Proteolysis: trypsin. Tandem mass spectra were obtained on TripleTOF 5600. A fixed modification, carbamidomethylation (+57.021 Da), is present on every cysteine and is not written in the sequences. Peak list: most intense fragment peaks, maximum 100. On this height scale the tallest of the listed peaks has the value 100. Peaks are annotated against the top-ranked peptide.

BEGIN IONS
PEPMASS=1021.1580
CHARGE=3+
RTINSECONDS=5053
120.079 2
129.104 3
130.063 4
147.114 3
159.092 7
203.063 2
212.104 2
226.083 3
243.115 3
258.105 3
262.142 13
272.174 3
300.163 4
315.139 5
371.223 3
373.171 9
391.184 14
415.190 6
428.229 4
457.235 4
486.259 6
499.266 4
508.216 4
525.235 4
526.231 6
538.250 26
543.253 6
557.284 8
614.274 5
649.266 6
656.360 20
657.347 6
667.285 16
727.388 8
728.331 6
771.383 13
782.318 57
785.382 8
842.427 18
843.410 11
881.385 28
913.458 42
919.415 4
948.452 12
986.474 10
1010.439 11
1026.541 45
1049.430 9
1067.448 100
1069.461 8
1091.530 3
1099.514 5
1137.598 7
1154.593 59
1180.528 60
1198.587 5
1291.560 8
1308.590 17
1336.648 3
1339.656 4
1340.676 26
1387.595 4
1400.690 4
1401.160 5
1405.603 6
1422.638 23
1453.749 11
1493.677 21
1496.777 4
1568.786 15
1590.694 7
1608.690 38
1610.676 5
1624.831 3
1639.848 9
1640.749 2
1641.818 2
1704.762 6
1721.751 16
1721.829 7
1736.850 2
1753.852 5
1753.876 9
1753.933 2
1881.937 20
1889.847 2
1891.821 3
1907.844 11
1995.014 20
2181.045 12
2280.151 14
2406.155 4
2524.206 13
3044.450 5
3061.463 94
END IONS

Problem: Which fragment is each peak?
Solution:
147.11: y1 +K
262.14: y2 +D
391.18: y3 +E
538.25: y4 +F
667.29: y5 +E
782.32: y6 +D
881.39: y7 +V
1010.44: y8 +E
1067.45: y9 +G
1180.53: y10 +L
1308.59: y11 +Q
1422.64: y12 +N
1493.68: y13 +A
1608.69: y14 +D
1907.84: y16 +WL
2406.16: y21
371.22: b3 +KIE
486.26: b4 +D
557.28: b5 +A
656.36: b6 +V
771.38: b7 +D
842.43: b8 +A
913.46: b9 +A
457.24: b9^2
1026.54: b10 +I
1154.59: b11 +Q
1340.68: b12 +W
1453.75: b13 +L
727.39: b13^2
1568.79: b14 +D
1639.85: b15 +A
1753.88: b16 +N
1881.94: b17 +Q
1995.01: b18 +L
2181.05: b20 +GE
2280.15: b21 +V
2524.21: b23 +DE
1400.69: b25^2 +FE
373.17: y3-H2O
1049.43: y9-H2O
525.24: y9-H2O^2
1291.56: y11-NH3
1405.60: y12-NH3
1590.69: y14-H2O
1704.76: y15-NH3
1889.85: y16-H2O
1137.60: b11-NH3
1736.85: b16-NH3
3061.46: precursor
258.11: internal DAA
428.23: internal IQW
499.27: internal AIQW
543.25: internal QWLD
120.08: immonium F
159.09: immonium W

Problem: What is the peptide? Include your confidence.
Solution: KIEDAVDAAIQWLDANQLGEVDEFEDK (0.99)

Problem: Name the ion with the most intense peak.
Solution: You are looking at y9 at m/z 1067.448, which corresponds to the last 9 residues (GEVDEFEDK), charge 1+.

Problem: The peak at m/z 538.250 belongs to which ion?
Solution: m/z 538.250: y4, the last 4 residues (FEDK), charge 1+.

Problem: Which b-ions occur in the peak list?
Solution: b3, b4, b5, b6, b7, b8, b9, b10, b11, b12, b13, b14, b15, b16, b17, b18, b20, b21, b23 and b25.